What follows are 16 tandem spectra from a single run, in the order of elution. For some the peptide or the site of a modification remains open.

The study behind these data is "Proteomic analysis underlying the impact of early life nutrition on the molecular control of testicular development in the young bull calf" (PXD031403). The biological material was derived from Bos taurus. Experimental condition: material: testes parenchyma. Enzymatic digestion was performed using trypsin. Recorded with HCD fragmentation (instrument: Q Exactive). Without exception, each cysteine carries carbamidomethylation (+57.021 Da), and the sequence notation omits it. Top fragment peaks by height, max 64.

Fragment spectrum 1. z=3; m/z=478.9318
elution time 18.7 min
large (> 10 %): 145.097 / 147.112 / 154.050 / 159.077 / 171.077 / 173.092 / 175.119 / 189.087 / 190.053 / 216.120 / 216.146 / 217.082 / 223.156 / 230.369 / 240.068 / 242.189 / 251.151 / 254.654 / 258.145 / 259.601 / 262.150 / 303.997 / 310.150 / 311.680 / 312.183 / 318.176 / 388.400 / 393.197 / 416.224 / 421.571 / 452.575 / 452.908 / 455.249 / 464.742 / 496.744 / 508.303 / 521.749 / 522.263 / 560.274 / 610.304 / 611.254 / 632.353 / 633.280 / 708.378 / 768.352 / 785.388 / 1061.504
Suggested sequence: ATHIKVPQNQNGK (confidence 99%)
Matched intensity: 24%; Backbone bonds with an ion: 7 of 12; Species: Bos taurus
Assignments: y11^3 at 421.571; y7 at 785.388; y7^2 at 393.197; y1 at 147.112; y5 at 560.274; b3 at 310.150; a2 at 145.097; y3 at 318.176; y12^3 at 455.249; b2 at 173.092

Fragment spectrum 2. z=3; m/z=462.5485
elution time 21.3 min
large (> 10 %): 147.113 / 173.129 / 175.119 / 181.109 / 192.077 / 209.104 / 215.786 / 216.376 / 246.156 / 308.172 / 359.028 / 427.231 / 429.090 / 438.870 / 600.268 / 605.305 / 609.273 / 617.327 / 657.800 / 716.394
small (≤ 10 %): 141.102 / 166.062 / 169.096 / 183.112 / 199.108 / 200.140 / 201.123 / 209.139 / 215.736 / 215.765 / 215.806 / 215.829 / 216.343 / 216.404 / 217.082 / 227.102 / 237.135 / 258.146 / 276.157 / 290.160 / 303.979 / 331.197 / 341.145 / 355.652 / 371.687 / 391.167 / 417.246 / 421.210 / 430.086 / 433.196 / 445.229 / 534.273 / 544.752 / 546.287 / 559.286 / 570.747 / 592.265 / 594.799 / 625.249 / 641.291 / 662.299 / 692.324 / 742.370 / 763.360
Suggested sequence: APENTMHAMQQK (confidence 90%)
Matched intensity: 21%; Backbone bonds with an ion: 7 of 11; Species: Bos taurus
Assignments: y11^3 at 438.870; y5 at 605.305; y10^2 at 609.273; y10-18^2 at 600.268; y11^2 at 657.800; y1 at 147.113; y4 at 534.273; a2 at 141.102; y6^2 at 371.687; y9^2 at 544.752; y2-17 at 258.146; y6 at 742.370; b7^2 at 391.167; b2 at 169.096
Looks chimeric with: AHVAELER (2+, m/z 462.75): y1 at 175.119; b2 at 209.104; b3 at 308.172; y3 at 417.246; y4 at 546.287; y5 at 617.327; y6 at 716.394

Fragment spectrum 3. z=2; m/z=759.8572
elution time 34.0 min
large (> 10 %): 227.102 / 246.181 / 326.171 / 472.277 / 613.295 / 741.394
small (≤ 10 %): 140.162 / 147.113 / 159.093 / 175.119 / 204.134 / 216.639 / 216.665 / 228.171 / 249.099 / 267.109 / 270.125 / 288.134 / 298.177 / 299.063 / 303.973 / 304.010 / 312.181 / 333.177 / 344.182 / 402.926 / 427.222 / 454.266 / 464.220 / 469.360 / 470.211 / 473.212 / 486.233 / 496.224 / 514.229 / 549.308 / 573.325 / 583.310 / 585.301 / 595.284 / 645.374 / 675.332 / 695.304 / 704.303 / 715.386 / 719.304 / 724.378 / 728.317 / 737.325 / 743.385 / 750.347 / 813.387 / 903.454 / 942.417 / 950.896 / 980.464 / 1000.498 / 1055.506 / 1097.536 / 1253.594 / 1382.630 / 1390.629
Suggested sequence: KGDYIEAESSYTR (confidence 90%)
Matched intensity: 10%; Backbone bonds with an ion: 6 of 12; Species: Bos taurus
Assignments: y5 at 613.295; y5-18 at 595.284; y8 at 942.417; y1 at 175.119; y9 at 1055.506; y12 at 1390.629; y7 at 813.387; b4 at 464.220

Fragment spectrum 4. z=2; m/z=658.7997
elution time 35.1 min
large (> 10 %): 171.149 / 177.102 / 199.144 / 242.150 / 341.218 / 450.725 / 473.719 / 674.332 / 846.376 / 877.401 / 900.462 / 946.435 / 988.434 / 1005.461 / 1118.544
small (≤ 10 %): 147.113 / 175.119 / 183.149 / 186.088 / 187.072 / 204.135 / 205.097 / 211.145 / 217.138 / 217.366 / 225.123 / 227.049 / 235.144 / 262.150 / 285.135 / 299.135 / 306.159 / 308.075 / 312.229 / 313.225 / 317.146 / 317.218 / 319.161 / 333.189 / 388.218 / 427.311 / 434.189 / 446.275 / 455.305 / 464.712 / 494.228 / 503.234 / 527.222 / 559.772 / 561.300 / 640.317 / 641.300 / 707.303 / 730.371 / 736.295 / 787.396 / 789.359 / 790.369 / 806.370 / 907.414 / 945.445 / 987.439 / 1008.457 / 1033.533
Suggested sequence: GEGQVGDGPVDMR (confidence 90%)
Matched intensity: 11%; Backbone bonds with an ion: 7 of 12; Species: Bos taurus
Assignments: y8 at 846.376; y6 at 674.332; y9 at 945.445; y2 at 306.159; b2 at 187.072; y1 at 175.119; y7 at 789.359; y4-17 at 503.234; y9-17^2 at 464.712
Looks chimeric with: VVIQSNDDIASR (2+, m/z 658.84): b2 at 199.144; y2 at 262.150; b3 at 312.229; y3 at 333.189; y4 at 446.275; y5 at 561.300; y7 at 790.369; y8 at 877.401; y9 at 1005.461; y10 at 1118.544

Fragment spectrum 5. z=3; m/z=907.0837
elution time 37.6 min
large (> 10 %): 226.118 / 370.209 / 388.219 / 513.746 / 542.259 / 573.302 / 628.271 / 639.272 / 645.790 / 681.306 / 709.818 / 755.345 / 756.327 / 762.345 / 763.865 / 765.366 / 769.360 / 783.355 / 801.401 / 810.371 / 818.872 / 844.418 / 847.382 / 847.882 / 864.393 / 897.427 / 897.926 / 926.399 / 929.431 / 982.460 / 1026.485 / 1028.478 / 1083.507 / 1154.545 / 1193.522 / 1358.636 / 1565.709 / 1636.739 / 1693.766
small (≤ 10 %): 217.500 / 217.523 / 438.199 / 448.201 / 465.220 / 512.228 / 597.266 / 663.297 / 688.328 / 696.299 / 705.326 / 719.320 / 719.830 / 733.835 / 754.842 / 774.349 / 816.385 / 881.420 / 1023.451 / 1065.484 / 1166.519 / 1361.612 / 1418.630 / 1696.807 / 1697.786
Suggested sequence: EEPRVPWMEQEGPEYWDRETR (confidence 60%)
Assignments: b9 at 1154.545; b13^2 at 783.355; b14^2 at 847.882; y10-18^2 at 645.790; y6-18 at 844.418; b13 at 1565.709; y11^2 at 719.320; b13-18^2 at 774.349

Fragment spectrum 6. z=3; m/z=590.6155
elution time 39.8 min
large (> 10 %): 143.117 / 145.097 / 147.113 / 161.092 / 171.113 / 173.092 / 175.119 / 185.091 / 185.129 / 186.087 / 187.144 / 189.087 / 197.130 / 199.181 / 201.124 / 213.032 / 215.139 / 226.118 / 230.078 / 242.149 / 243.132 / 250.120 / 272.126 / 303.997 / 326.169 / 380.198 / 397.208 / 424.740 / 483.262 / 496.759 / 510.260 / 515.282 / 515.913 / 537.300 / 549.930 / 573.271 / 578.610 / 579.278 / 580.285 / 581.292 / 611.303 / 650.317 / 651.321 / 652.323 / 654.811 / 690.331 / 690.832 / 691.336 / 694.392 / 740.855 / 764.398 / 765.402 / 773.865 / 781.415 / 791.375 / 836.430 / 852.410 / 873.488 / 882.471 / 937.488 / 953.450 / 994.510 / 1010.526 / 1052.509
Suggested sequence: STTTASEEDVSSRFPR (confidence 90%)
Matched intensity: 30%; Backbone bonds with an ion: 7 of 15; Species: Bos taurus
Assignments: y14^2 at 791.375; y13^2 at 740.855; y12^2 iso2 at 691.336; y11^2 at 654.811; y12^2 iso1 at 690.832; y12^2 at 690.331; b2 at 189.087; y7^2 at 424.740; y1 at 175.119; b3-18 at 272.126; a2 at 161.092; y10^2 at 611.303

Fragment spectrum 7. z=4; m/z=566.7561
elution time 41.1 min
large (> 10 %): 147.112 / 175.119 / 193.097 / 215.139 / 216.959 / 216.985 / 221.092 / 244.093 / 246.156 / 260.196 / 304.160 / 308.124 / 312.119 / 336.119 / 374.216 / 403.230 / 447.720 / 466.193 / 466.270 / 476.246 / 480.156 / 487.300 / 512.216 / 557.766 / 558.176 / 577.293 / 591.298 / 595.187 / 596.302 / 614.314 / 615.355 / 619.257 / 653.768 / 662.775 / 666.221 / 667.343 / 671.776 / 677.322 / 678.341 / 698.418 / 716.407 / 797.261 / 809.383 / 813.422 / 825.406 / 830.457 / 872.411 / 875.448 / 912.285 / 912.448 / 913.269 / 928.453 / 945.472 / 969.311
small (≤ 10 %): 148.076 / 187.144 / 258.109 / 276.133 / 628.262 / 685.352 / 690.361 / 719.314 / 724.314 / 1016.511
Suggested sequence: FQSSHHPSDMTSLDQYVER (confidence 99%)
Matched intensity: 18%; Backbone bonds with an ion: 9 of 18; Species: Bos taurus
Assignments: b12-18^2 at 662.775; y3 at 403.230; y1 at 175.119; y6 at 809.383; y2 at 304.160; b9^2 at 512.216; b11-18^2 at 619.257; b12^2 at 671.776; y5-17 at 677.322; b6 at 724.314; b2 at 276.133; b13-18^2 at 719.314; b11^2 at 628.262
Looks chimeric with: GYSFTTTAER (2+, m/z 566.77): b2 at 221.092; b3 at 308.124; y4 at 476.246; y5 at 577.293; y6 at 678.341; y7 at 825.406

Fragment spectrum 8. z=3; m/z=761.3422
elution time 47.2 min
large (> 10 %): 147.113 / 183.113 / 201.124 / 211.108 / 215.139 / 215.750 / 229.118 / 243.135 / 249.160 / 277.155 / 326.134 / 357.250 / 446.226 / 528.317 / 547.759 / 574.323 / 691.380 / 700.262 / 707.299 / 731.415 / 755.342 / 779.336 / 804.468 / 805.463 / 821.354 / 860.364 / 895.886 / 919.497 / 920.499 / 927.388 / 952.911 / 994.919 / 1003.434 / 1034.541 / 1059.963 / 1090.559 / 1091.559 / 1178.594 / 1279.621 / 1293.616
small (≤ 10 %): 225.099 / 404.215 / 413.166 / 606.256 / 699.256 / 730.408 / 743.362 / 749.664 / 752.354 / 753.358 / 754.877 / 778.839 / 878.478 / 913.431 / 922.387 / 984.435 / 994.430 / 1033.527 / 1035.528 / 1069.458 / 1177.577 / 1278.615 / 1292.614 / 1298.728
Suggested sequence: YLTNAYSRDEFTNTCPSDK (confidence 99%)
Matched intensity: 38%; Backbone bonds with an ion: 13 of 18; Species: Bos taurus
Assignments: y17^2 at 1003.434; a2 at 249.160; y4 at 446.226; b2 at 277.155; y16^2 at 952.911; y14^2 at 860.364; y1 at 147.113; y17-17^2 at 994.919; y15^2 at 895.886; prec-18^3 at 755.342; y18^2 at 1059.963; y6 at 707.299; y13^2 iso1 at 779.336; y7 at 821.354; y8 at 922.387; y5 at 606.256; y17-18^2 at 994.430; y13^2 at 778.839; y9 at 1069.458

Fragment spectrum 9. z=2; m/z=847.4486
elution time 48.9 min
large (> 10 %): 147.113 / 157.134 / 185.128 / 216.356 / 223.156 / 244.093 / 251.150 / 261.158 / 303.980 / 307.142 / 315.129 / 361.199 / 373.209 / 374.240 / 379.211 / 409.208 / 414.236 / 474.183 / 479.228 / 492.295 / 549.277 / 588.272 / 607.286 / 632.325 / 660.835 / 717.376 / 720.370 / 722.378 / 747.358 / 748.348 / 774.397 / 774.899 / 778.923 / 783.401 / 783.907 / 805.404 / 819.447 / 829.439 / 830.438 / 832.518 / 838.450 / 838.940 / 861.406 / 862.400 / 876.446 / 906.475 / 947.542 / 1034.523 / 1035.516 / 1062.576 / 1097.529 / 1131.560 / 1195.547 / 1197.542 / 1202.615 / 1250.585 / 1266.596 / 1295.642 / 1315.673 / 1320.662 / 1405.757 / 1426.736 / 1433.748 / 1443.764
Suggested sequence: HLELAIRNDEELNK (confidence 98%)
Matched intensity: 48%; Backbone bonds with an ion: 8 of 13; Species: Bos taurus
Assignments: b2 at 251.150; prec-17^2 at 838.940; b13^2 iso1 at 774.899; b13^2 at 774.397; prec-18^2 at 838.450; y2 at 261.158; a2 at 223.156; y6 at 747.358; y12 at 1443.764; y13^2 at 778.923; b8 at 947.542; b12 at 1433.748; b11 at 1320.662; y12^2 at 722.378; y3 at 374.240; b11^2 at 660.835; y5 at 632.325; y1 at 147.113; b9 at 1062.576; b12^2 at 717.376; y12-17 at 1426.736; internal LA-28 at 157.134; a12 at 1405.757; y7 at 861.406; internal LA at 185.128

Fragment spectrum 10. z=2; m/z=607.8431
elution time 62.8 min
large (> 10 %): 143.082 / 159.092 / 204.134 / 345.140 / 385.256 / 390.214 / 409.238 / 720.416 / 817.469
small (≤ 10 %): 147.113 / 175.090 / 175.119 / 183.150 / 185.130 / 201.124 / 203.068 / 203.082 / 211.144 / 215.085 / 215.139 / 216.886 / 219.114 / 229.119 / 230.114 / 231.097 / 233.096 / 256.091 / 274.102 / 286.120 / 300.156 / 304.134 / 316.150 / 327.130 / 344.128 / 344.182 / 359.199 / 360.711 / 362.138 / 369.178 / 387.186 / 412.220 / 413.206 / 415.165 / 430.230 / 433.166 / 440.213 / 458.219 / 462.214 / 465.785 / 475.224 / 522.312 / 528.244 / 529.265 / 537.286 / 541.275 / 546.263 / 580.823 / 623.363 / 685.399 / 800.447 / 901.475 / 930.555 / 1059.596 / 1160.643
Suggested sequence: LSLSEGGLVPSR (confidence 90%)
Matched intensity: 4%; Backbone bonds with an ion: 4 of 11; Species: Bos taurus
Assignments: b2 at 201.124; y9 at 901.475; y7 at 685.399; y1 at 175.119
Looks chimeric with: AASDIAMTELPPTHPIR (3+, m/z 607.32): b2 at 143.082; b3 at 230.114; b4 at 345.140; y3 at 385.256; y4 at 522.312; b6 at 529.265; y5 at 623.363; y6 at 720.416; y7 at 817.469; y8 at 930.555; y9 at 1059.596; y10 at 1160.643

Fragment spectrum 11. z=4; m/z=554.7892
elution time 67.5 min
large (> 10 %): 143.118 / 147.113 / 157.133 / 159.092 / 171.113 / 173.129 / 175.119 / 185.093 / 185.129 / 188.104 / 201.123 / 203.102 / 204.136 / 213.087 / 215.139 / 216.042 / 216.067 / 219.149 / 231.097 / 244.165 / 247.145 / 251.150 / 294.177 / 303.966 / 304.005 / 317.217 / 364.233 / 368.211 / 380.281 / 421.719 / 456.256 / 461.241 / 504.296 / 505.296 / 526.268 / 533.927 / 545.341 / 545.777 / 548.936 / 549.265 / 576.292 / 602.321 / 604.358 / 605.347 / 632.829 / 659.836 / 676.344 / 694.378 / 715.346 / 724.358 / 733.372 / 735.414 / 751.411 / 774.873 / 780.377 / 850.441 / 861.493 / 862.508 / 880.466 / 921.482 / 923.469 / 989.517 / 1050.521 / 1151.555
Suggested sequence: LHLGTTQNSLTEADFRDLGK (confidence 99%)
Matched intensity: 34%; Backbone bonds with an ion: 13 of 19; Species: Bos taurus
Assignments: y13-18^2 at 724.358; y10^2 at 576.292; y1 at 147.113; b2 at 251.150; y11^2 at 632.829; y6^2 at 368.211; y13^2 at 733.372; y6 at 735.414; y12^2 at 676.344; y8 at 921.482; y7 at 850.441; b7 at 751.411; b6-18 at 605.347; y2 at 204.136; y3 at 317.217; y8^2 at 461.241; y10 at 1151.555; b3 at 364.233; b5-18 at 504.296; y9 at 1050.521

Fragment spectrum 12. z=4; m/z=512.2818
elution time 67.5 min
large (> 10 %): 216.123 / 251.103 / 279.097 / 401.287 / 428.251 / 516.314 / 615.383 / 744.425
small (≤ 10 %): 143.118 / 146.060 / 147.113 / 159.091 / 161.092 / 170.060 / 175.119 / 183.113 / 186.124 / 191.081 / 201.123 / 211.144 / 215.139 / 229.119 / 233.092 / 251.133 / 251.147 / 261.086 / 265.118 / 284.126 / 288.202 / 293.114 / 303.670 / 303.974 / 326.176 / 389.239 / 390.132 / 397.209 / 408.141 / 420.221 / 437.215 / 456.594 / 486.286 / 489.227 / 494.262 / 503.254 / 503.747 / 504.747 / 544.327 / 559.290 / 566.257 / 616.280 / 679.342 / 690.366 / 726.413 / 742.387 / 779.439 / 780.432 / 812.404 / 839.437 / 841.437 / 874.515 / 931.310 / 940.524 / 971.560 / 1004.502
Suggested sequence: LEGHELPADLPPHLVPPSK (confidence 90%)
Matched intensity: 12%; Backbone bonds with an ion: 8 of 18; Species: Bos taurus
Assignments: y4 at 428.251; y9^2 at 486.286; b5 at 566.257; b6 at 679.342; y1 at 147.113; y13^3 at 456.594; y9 at 971.560; y7^2 at 389.239; a2 at 215.139; b4 at 437.215; y8 at 874.515
Looks chimeric with: DYEVDLLR (2+, m/z 511.76): y1 at 175.119; b2 at 279.097; y2 at 288.202; y3 at 401.287; b3 at 408.141; y4 at 516.314; y5 at 615.383; y6 at 744.425

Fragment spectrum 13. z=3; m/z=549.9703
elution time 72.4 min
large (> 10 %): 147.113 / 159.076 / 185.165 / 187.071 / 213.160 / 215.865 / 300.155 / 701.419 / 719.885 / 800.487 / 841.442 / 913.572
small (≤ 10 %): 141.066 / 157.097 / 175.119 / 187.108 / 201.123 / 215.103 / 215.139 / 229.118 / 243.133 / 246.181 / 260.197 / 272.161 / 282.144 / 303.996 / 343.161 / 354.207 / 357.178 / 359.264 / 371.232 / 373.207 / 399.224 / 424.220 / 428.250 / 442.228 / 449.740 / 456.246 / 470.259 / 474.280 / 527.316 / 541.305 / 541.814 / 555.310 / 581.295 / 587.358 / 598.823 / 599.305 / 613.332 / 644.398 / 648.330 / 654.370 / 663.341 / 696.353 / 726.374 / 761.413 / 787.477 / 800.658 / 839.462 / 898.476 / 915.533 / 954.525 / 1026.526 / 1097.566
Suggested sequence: LEENLPILQQPPEK (confidence 90%)
Matched intensity: 10%; Backbone bonds with an ion: 8 of 13; Species: Bos taurus
Assignments: y1 at 147.113; y4 at 470.259; y3^2 at 187.108; a2 at 215.139; b2 at 243.133; y7 at 839.462; b5 at 599.305; y6 at 726.374; b5-18 at 581.295; b6 at 696.353; y3 at 373.207
Looks chimeric with: GELVGGLDIVK (2+, m/z 550.32): b2 at 187.071; y2 at 246.181; b3 at 300.155; y3 at 359.264; b4 at 399.224; b5 at 456.246; y6 at 644.398; y7 at 701.419; y8 at 800.487; y9 at 913.572

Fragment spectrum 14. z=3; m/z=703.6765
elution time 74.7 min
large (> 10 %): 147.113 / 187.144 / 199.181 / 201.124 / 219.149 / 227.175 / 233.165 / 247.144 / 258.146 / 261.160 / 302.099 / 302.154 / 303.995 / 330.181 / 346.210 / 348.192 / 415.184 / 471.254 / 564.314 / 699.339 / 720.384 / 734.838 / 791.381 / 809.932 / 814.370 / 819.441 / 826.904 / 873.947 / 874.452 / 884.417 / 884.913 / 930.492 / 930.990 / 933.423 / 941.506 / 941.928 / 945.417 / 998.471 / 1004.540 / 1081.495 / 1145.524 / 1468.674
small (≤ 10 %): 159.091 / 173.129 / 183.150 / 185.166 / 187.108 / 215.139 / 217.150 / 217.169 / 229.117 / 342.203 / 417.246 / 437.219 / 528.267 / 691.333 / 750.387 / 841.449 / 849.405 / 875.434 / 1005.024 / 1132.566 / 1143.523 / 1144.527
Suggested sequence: LLDDAISGDKSDEWFAAQK (confidence 99%)
Matched intensity: 43%; Backbone bonds with an ion: 11 of 18; Species: Bos taurus
Assignments: y17^2 at 941.928; a2 at 199.181; y13^2 at 734.838; b2 at 227.175; y18^2 at 998.471; y15^2 at 826.904; y1 at 147.113; y16^2 iso1 at 884.913; y14^2 at 791.381; internal LDDA at 415.184; y16^2 at 884.417; internal DDA at 302.099; y9 at 1081.495; y17-17^2 at 933.423; y5 at 564.314; y2-17 at 258.146; y3 at 346.210; y13 at 1468.674; b5 at 528.267; imm. W at 159.091; y4 at 417.246; b3 at 342.203

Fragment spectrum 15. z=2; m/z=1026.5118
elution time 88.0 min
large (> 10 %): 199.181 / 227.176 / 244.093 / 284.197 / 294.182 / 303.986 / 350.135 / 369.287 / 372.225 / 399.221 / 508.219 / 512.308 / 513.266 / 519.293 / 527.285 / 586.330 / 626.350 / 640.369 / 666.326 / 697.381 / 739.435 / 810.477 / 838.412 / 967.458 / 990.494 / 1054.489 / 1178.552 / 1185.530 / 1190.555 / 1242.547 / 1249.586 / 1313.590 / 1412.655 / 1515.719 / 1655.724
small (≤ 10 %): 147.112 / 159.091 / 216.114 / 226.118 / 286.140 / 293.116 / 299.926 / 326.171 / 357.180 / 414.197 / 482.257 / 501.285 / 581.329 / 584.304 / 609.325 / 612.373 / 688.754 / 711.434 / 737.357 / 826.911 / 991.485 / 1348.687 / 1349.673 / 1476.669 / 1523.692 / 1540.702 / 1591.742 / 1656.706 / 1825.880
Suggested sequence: IIGLDQVAGMSETAM[Oxidation]PGAFK (confidence 99%)
Matched intensity: 70%; Backbone bonds with an ion: 16 of 19; Species: Bos taurus
Assignments: y13 at 1313.590; y5 at 519.293; y12 at 1242.547; y10 at 1054.489; y13-64 at 1249.586; b15-18 at 1515.719; b3 at 284.197; y12-64 at 1178.552; y14 at 1412.655; y6 at 666.326; a2 at 199.181; b7 at 739.435; b2 at 227.176; y8 at 838.412; b5 at 512.308; y9 at 967.458; y11 at 1185.530; b6 at 640.369; y16 at 1655.724; internal DQ at 244.093; y10-64 at 990.494; b8 at 810.477; y2 at 294.182; internal IGLD at 399.221; y15 at 1540.702; internal GLDQ at 414.197; internal PGA at 226.118; y15-17 at 1523.692; y7 at 737.357; y16-64 at 1591.742; y1 at 147.112; a6 at 612.373; internal GLD at 286.140; internal LDQ at 357.180

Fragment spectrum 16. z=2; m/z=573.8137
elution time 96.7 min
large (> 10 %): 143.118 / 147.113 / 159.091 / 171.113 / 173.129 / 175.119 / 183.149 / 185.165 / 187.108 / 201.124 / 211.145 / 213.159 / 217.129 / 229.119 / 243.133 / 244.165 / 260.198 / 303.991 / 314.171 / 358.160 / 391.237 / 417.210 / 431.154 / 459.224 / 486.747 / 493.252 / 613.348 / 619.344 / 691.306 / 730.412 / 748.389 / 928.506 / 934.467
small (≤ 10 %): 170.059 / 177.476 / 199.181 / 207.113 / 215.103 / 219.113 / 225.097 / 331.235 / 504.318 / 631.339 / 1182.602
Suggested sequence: VIWEDIFPK (confidence 99%)
Matched intensity: 51%; Backbone bonds with an ion: 7 of 8; Species: Bos taurus
Assignments: a2 at 185.165; y7 at 934.467; imm. W at 159.091; y2 at 244.165; y6 at 748.389; b2 at 213.159; y7-17^2 at 459.224; y1 at 147.113; y5 at 619.344; internal DI-28 at 201.124; y3 at 391.237; internal DI at 229.119; internal WED at 431.154; internal EDI at 358.160; y4 at 504.318